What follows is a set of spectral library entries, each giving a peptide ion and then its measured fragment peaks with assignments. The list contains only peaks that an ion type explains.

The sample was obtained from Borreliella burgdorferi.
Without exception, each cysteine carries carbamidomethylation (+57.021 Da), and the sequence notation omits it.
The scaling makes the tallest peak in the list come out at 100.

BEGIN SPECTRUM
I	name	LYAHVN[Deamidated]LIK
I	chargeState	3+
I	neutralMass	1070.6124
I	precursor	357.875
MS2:
- 84.082,100 (immonium K-NH3)
- 86.097,67 (immonium L/I)
- 129.103,28 (y1-H2O)
- 130.087,26 (y1-NH3)
- 147.114,24 (y1)
- 242.188,2 (y2-H2O)
- 243.136,3 (b4^2)
- 260.199,11 (y2)
- 350.174,12 (b6^2)
- 354.206,6 (y6-NH3^2)
- 373.284,6 (y3)
- 454.270,7 (b8-H2O^2)
- 488.313,5 (y4)
- 699.341,19 (b6)
- 812.427,3 (b7)
END SPECTRUM
Confidence in the match: 90%